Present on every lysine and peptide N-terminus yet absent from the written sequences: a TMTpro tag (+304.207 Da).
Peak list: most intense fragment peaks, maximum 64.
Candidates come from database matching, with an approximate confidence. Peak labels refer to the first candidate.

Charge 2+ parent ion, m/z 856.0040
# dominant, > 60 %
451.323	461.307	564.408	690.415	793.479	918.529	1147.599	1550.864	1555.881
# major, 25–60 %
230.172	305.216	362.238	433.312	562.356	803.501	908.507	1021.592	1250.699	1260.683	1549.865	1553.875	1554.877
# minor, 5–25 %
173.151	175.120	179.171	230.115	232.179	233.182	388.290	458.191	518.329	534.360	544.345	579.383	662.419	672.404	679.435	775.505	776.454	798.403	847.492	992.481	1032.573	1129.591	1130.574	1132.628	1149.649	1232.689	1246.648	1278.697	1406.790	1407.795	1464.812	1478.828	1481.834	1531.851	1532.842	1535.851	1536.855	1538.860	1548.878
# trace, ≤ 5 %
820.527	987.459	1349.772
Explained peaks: 451.32: y1 +K, 564.41: y2 +L, 679.44: y3 +D, 793.48: y4 +N, 908.51: y5 +D, 1021.59: y6 +I, 1149.65: y7 +Q, 1250.70: y8 +T, 1349.77: y9 +V, 362.24: b1 +G, 461.31: b2 +V, 562.36: b3 +T, 690.42: b4 +Q, 803.50: b5 +I, 918.53: b6 +D, 1032.57: b7 +N, 1147.60: b8 +D, 1260.68: b9 +L, 776.45: y4-NH3, 1132.63: y7-NH3, 1232.69: y8-H2O, 544.35: b3-H2O, 672.40: b4-H2O, 1129.59: b8-H2O, 1130.57: b8-NH3, 433.31: a2, 534.36: a3, 662.42: a4, 775.51: a5, 847.49: precursor-NH3²⁺, 230.12: internal TQ, 458.19: internal IDND, 305.22: tag ion
Peptide: GVTQIDNDLK, 99%
Calculated monoisotopic mass: 1709.9809 Da
Mass error: +7.3 ppm
Matched intensity: 65%
Backbone bonds with an ion: 9 of 9
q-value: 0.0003
Protein's organism: Mus musculus
Precursor neutral mass: 1709.993 Da
Order not shown by the fragments: none

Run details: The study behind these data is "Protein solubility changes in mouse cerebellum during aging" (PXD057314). Organism of origin: Mus musculus. The sample: run type: fraction series; material: cerebellum; fraction: 64. Digested with trypsin. Fragment spectra were generated by HCD and measured on Orbitrap Exploris 480.